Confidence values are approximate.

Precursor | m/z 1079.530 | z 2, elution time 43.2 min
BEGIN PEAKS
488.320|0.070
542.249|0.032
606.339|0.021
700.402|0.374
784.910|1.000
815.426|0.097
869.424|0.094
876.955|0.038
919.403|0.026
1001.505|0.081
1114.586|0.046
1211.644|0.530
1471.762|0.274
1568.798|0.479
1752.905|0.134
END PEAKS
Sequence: FEEPSPPYPLWDPDSLIR (confident, 99%)
Mods: none
Chemical formula: C102H144N22O30
Calculated monoisotopic mass: 2157.0419 Da
Bond coverage: 9 of 17
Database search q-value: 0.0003
Neutral mass: 2157.045 Da
Peak assignments: {"y4": 488.32, "y6": 700.40, "y13 2+": 784.91, "y7": 815.43, "y15 2+": 876.96, "y8": 1001.51, "y9": 1114.59, "y10": 1211.64, "y12": 1471.76, "y13": 1568.80, "y15": 1752.91}

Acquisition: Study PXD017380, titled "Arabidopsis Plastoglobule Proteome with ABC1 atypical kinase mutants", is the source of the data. Organism: Arabidopsis thaliana. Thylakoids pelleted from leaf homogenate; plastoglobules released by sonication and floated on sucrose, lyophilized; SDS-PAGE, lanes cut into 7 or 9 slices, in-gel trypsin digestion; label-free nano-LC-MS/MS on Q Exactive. The sample: strain: Col-0; time: 2.5 weeks growth; medium: soil, 16 hour photoperiod. The digesting enzyme was trypsin. MS used: Q Exactive.